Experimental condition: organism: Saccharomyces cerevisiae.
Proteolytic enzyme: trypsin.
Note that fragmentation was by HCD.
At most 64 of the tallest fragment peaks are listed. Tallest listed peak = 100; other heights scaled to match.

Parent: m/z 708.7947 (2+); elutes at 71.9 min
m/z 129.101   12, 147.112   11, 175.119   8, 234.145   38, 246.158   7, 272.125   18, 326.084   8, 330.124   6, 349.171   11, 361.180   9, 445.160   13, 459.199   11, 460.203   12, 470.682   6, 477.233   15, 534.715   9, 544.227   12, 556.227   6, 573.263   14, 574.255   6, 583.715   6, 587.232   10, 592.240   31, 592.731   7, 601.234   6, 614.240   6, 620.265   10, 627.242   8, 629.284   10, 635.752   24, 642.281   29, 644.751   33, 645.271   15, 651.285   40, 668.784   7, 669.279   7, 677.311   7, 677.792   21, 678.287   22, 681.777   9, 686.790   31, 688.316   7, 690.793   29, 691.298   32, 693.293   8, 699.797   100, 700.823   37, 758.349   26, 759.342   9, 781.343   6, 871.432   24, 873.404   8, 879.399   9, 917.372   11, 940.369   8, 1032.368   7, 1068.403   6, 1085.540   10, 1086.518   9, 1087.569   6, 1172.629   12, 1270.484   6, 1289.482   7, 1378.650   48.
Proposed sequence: DGVLDSVTDQDSK with a calcium ion in place of two protons (+37.947 Da); the site is not settled
Probability correct: 0.90
Competing matches: none found
Observed mass: 1415.575 Da
Ions assigned:
y1 147.112
y2 234.145
y3 349.171
y4 477.233
y6 693.293
y8 879.399
y9 1032.368
y12++ 651.285
b3 272.125
b9 940.369
b10 1068.403
b12 1270.484
y1-H2O 129.101
y4-NH3 460.203
y5-H2O 574.255
y12-H2O++ 642.281
prec-H2O++ 699.797